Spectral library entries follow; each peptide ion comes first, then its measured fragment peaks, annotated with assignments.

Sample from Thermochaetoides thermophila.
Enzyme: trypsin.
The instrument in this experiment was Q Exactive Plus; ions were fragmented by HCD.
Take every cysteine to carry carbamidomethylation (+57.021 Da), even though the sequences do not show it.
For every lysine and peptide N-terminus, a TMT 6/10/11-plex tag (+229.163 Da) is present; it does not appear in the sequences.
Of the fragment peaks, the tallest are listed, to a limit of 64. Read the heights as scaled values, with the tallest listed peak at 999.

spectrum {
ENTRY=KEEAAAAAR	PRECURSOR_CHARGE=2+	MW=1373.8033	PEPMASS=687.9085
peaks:
1339.563/45;
1293.950/41;
1220.695/999;
1219.697/699;
1217.688/886;
1217.526/57;
1216.683/333;
1202.672/102;
1200.697/338 (b8+);
1199.661/87;
1165.464/41;
1147.684/44;
1145.646/159;
1129.659/206 (b7+);
1058.624/144 (b6+);
1011.954/156;
1011.459/63;
1003.449/53;
987.583/75 (b5+);
845.511/188 (b3+);
817.513/41 (a3+);
812.445/42;
788.389/136 (y8+);
716.472/93 (b2+);
679.397/853 (p-NH3++);
678.903/180 (p-H2O++);
670.883/42;
666.899/61;
659.349/88 (y7+);
657.893/229;
651.631/71;
629.320/40;
609.857/68;
609.348/121;
601.839/60;
600.855/230 (b8++);
587.428/111 (b1+);
580.220/45;
565.333/242 (b7++);
564.830/51;
559.431/50 (a1+);
530.305/260 (y6+);
529.815/254 (b6++);
494.297/151 (b5++);
458.780/66 (b4++);
444.433/41;
397.162/40;
397.097/40;
388.232/46 (y4+);
371.021/40;
361.027/53;
359.026/39;
248.181/211;
230.170/214 (cleaved tag);
212.263/40;
175.119/442 (y1+);
173.471/244;
173.461/110;
172.101/39;
171.975/42;
159.133/45;
158.136/41;
155.126/53;
135.632/46
}
Confidence: 99%